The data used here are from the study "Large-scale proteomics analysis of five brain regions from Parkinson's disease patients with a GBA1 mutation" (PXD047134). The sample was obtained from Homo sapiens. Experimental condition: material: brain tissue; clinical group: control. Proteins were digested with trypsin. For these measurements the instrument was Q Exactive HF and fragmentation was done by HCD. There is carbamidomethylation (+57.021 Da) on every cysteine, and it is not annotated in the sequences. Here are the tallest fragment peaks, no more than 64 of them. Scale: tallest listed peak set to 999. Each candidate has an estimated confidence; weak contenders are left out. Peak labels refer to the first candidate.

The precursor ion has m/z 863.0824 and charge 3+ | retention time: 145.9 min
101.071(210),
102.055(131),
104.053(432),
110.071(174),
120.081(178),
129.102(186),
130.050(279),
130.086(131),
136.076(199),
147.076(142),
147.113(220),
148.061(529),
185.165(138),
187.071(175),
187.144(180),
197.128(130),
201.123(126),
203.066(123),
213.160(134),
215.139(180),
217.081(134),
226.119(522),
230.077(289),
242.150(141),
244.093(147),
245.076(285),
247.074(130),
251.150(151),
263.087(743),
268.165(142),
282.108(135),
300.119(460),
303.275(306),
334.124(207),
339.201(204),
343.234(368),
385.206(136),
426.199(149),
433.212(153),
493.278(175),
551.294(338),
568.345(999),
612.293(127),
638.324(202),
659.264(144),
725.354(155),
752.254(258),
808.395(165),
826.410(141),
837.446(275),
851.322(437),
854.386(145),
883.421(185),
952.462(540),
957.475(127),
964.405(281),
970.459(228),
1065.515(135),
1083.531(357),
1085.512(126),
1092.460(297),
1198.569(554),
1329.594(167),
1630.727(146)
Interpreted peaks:
* 101.07 = Q immonium
* 102.06 = E immonium
* 104.05 = M immonium
* 110.07 = H immonium
* 130.05 = y1-H2O
* 148.06 = y1
* 187.07 = internal AD
* 187.14 = internal TL-CO
* 197.13 = internal TL-H2O
* 201.12 = internal LS
* 203.07 = internal DS
* 215.14 = internal TL
* 226.12 = internal PQ
* 242.15 = internal QL
* 245.08 = y2-H2O
* 247.07 = internal DM
* 251.15 = b2
* 263.09 = y2
* 282.11 = internal DSP-H2O
* 300.12 = internal DSP
* 334.12 = y3
* 339.20 = internal PQL
* 433.21 = b9-H2O(2+)
* 551.29 = b5
* 638.32 = b6
* 725.35 = b7
* 808.40 = b8-H2O
* 826.41 = b8
* 883.42 = b9
* 952.46 = b10-H2O
* 957.48 = y9
* 970.46 = b10
* 1065.52 = b11-H2O
* 1083.53 = b11
* 1198.57 = b12
* 1329.59 = b13
* 1630.73 = b16
Proposed peptides:
1. HLSNVSSTGSIDMVDSPQLATLADE (prob. 0.99)
Mods: none; Elemental formula: C107H175N29O43S; Monoisotopic mass: 2586.2119 Da; Bond coverage: 14 of 24; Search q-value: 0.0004; Measured neutral mass: 2586.225 Da; Specificity: one end was not made by the enzyme; Residues the ladder does not order: H1-L2, S3-V5, V14-S16, P17-L22